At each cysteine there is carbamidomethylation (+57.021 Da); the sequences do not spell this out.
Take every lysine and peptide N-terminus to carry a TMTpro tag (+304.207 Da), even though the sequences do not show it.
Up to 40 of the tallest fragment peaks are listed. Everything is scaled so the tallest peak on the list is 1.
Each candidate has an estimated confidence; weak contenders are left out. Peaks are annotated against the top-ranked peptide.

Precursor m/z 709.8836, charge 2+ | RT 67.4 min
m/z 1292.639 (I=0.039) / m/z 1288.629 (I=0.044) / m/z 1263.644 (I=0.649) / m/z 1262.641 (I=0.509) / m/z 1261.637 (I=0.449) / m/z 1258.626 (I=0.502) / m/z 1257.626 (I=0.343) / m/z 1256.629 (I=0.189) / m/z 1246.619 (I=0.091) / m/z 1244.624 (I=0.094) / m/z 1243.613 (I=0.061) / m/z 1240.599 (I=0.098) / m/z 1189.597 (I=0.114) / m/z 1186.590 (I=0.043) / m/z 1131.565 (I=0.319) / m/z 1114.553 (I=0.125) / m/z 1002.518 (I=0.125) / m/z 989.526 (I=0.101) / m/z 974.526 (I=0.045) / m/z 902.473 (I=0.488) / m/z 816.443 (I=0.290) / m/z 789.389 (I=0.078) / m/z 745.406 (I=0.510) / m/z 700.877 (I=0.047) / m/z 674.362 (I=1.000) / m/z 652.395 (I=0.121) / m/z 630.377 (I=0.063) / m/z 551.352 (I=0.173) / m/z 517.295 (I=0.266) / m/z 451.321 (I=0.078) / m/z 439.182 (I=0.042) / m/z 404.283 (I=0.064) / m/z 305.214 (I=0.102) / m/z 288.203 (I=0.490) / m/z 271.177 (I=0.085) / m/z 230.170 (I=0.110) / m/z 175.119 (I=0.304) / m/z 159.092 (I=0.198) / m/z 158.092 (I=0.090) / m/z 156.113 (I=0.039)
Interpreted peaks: y1+ +R (175.119), y2+ +L (288.203), y5+ +AWE (674.362), y6+ +D (789.389), y7+ +I (902.473), b2+ +PD (517.295), b3+ +I (630.377), b4+ +D (745.406), b5+ +A (816.443), b6+ +W (1002.518), b7+ +E (1131.565), y1-NH3+ (158.092), y2-NH3+ (271.177), a6+ (974.526), precursor-H2O++ (700.877), imm W (159.092), cleaved tag (305.214)
Peptide call: PDIDAWELR (0.99)
Chemical formula: C58[13C]7H100N14[15N]2O19 | Monoisotopic mass: 1417.7526 Da | Bonds covered: 7 of 8 | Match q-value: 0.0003 | Observed mass: 1417.753 Da | Residues whose order the peaks leave open: P1-D2

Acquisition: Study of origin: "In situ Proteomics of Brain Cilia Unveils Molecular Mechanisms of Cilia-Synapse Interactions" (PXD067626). Organism: Mus musculus. Conditions of this sample: extract: streptavidin-enriched biotinylated proteins; fraction: fraction 5. Proteolytic enzyme: trypsin. Method used for fragmentation: HCD.